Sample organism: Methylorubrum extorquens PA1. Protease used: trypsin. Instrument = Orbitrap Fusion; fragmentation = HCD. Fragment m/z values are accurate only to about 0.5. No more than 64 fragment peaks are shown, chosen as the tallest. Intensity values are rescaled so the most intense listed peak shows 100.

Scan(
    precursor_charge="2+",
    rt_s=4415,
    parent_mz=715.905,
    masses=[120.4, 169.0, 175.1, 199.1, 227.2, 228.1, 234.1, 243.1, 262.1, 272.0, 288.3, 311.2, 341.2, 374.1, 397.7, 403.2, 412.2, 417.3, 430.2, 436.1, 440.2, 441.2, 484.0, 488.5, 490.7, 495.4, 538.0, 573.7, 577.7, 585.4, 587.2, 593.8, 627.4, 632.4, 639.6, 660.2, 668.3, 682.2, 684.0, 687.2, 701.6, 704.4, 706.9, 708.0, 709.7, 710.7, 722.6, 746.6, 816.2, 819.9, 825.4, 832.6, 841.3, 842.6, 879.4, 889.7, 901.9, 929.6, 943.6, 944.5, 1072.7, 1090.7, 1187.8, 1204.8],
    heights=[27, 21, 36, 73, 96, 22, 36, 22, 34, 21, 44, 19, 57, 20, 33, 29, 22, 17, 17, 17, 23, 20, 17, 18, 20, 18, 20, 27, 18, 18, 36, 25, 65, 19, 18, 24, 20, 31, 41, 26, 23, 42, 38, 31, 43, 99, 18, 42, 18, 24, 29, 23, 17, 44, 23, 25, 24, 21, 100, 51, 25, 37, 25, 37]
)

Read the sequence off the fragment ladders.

The neutral mass is 1429.795 Da for the 2+ precursor at m/z 715.905.

y series, reading in from the C-terminus, initial value water plus a proton (19.018):
y1 175.1: +156.1 = R
y2 288.3: +113.2 = L/I
y3 417.3: +129.0 = E
y5 627.4: +210.1 = a gap that may be L/I + P (this step gives no order)
y7 842.6: +215.2 = a gap that may be K/Q + S, or N + T (this step gives no order)
y8 943.6: +101.0 = T
y9 1090.7: +147.1 = F
y10 1204.8: +114.1 = N
From the last y ion to the whole peptide (MH+): 226.0 = a gap that may be E + P, or L/I + L/I (this step gives no order)

Starting from a proton (1.007), the b series reads from the N-terminus:
b2 227.2: +226.2 = a gap that may be E + P, or L/I + L/I (this step gives no order)
b3 341.2: +114.0 = N
b4 488.5: +147.3 = F

From these steps alone: {226.2}NFT{215.2}{210.1}ELR. L = Leu or Ile.

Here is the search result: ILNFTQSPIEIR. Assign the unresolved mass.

The gap of 226.2 is IL, calculated 226.168.
The gap of 215.2 is QS, calculated 215.091.
The gap of 210.1 is PI, calculated 210.137.
The whole peptide comes to 1429.793 Da, against 1429.795 measured.

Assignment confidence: 0.99
Ion assignments:
mz,ion
175.1,y1
227.2,b2
288.3,y2
341.2,b3
417.3,y3
488.5,b4
627.4,y5
706.9,precursor-H2O 2+
842.6,y7
943.6,y8
944.5,y8 isotope
1090.7,y9
1204.8,y10